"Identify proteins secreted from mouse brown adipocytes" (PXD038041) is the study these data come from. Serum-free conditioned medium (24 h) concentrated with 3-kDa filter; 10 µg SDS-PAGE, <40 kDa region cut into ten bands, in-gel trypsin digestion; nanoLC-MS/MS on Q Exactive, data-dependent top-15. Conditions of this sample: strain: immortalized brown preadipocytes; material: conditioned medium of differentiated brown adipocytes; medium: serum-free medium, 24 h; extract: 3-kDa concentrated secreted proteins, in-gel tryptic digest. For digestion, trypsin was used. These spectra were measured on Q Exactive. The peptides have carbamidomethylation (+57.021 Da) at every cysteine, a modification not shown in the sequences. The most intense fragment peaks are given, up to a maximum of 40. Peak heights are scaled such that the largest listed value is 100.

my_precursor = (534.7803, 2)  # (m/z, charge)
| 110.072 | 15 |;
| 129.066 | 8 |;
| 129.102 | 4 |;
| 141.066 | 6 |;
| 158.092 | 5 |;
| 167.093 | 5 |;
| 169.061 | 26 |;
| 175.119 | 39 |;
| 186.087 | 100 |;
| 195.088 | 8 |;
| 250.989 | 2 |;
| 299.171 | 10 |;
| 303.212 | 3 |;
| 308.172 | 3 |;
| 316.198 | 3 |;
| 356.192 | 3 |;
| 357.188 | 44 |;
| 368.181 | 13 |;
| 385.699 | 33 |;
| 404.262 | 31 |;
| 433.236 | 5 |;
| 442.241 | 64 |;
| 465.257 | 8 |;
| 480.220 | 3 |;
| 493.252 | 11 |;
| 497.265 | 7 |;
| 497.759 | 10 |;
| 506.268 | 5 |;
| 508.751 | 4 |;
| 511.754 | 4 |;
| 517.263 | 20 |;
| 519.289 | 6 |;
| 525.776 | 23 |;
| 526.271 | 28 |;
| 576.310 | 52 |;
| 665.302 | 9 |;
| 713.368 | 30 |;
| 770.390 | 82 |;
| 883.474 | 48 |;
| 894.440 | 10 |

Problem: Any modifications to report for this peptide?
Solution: The answer is no.

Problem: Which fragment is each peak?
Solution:
110.072	imm(H)
158.092	a2
167.093	int(GH-CO)
169.061	b2-NH3
175.119	y1
186.087	b2
195.088	int(GH)
299.171	b3
303.212	y2
308.172	int(LGH)
356.192	b4
357.188	y6^2
385.699	y7^2
404.262	y3
433.236	y8-H2O^2
442.241	y8^2
465.257	a5
493.252	b5
497.265	y9-H2O^2
497.759	y9-NH3^2
506.268	y9^2
519.289	y4
525.776	precursor-H2O^2
526.271	precursor-NH3^2
576.310	y5
665.302	b7
713.368	y6
770.390	y7
883.474	y8
894.440	b9

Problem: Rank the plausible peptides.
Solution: GQLGHGDTKR (0.99)